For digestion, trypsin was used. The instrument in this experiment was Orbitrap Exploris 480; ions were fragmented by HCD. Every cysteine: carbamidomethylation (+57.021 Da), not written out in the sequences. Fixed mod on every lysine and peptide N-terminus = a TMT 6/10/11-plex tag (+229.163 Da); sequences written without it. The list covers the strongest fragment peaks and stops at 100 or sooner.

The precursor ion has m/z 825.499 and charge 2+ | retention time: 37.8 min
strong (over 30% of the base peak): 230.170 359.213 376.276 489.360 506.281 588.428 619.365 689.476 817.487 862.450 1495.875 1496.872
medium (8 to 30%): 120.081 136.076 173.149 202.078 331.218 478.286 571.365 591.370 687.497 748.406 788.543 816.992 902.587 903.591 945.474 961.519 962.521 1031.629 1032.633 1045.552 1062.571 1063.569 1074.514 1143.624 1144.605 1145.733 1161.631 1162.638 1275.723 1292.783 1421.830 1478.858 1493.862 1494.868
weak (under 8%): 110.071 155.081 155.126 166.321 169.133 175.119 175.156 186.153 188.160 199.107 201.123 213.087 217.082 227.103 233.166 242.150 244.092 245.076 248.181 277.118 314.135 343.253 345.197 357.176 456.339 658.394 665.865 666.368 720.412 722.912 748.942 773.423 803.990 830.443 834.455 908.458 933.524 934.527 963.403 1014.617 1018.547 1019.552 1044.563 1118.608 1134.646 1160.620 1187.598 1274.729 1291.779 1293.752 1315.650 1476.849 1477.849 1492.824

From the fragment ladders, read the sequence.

The precursor m/z of 825.499 at charge 2+ translates to a neutral mass of 1648.983 Da.

y ladder from the C-terminus, baseline water + proton = 19.018:
y1 376.276: +357.258 = K(+229.16)
y2 489.360: +113.084 = L/I
y3 588.428: +99.068 = V
y4 689.476: +101.048 = T
y5 788.543: +99.067 = V
y6 902.587: +114.044 = N
y7 1031.629: +129.042 = E
y9 1291.779: +260.150 = maybe F + L/I; order not shown
Between the last y ion and the whole peptide (MH+): 358.21 = E with the terminal +229.16

Stepping through the b ions from the N-terminus, beginning from a proton (1.007):
b1 359.213: +358.206 = E with the terminal +229.16
b2 506.281: +147.068 = F
b3 619.365: +113.084 = L/I
b4 748.406: +129.041 = E
b5 862.450: +114.044 = N
b6 961.519: +99.069 = V
b7 1062.571: +101.052 = T
b8 1161.631: +99.060 = V
b9 1274.729: +113.098 = L/I
Remaining mass between the last b ion and MH+ - H2O: 357.25 = K(+229.16)

The peptide that matches is EFIENVTVLK, with a calculated mass of 1648.981 Da. Note that the steps do not separate L from I.

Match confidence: 99%
Ion assignments:
y1 376.276
y2 489.360
y3 588.428
y4 689.476
y5 788.543
y6 902.587
y7 1031.629
y9 1291.779
b1 359.213
b2 506.281
b3 619.365
b4 748.406
b5 862.450
b6 961.519
b7 1062.571
b8 1161.631
b9 1274.729
b7-H2O 1044.563
b8-H2O 1143.624
b8-NH3 1144.605
a1 331.218
a2 478.286
a3 591.370
a4 720.412
a5 834.455
a6 933.524
prec-NH3²⁺ 816.992
VT internal 201.123
EN internal 244.092
IEN internal 357.176
imm F 120.081
whole tag 230.170
prec-NH3²⁺ isotope 817.487
y6 isotope 903.591